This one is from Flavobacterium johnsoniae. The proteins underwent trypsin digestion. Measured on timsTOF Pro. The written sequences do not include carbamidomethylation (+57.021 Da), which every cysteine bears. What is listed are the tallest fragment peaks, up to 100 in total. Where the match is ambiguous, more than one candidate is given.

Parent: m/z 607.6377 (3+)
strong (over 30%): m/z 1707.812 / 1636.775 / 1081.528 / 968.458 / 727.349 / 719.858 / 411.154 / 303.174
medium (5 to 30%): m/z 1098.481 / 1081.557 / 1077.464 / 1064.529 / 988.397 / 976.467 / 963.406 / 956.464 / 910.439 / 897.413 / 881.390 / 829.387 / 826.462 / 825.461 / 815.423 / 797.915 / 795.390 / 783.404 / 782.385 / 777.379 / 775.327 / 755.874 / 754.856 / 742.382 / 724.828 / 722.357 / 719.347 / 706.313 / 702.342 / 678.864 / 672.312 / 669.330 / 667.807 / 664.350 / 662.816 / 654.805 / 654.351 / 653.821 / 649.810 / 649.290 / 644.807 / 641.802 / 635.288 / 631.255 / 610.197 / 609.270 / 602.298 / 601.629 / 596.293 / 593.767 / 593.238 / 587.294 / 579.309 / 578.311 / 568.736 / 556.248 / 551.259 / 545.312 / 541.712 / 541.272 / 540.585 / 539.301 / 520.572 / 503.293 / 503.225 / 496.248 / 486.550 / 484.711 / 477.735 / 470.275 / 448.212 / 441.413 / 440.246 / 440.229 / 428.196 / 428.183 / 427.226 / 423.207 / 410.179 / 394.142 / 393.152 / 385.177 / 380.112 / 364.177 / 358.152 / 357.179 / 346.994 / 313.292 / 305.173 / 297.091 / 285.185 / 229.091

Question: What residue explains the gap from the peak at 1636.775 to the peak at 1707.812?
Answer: Observed 71.037, residue mass 71.037, matched to alanine (A).

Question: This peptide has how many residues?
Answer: It contains 18 residues.

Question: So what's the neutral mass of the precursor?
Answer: With 1.00728 as the proton mass, (m/z − 1.00728) × 3 = 1819.891 Da.

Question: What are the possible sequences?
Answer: IAGAANNQLADENVHGAR [secure, 99%]

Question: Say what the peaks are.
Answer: y17 1707.812; y16 1636.775; y10 1081.528; y9 968.458; y3 303.174; y10^2 541.272; y13^2 719.347; y12-17^2 653.821; y5 539.301; y11-18^2 596.293; b8-18 722.357; y14^2 754.856; NQLA internal 427.226; y8 897.413; y4 440.229; parent-18^3 601.629; y10-17 1064.529; y4-17 423.207; y7 782.385

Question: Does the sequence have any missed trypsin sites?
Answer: No, none.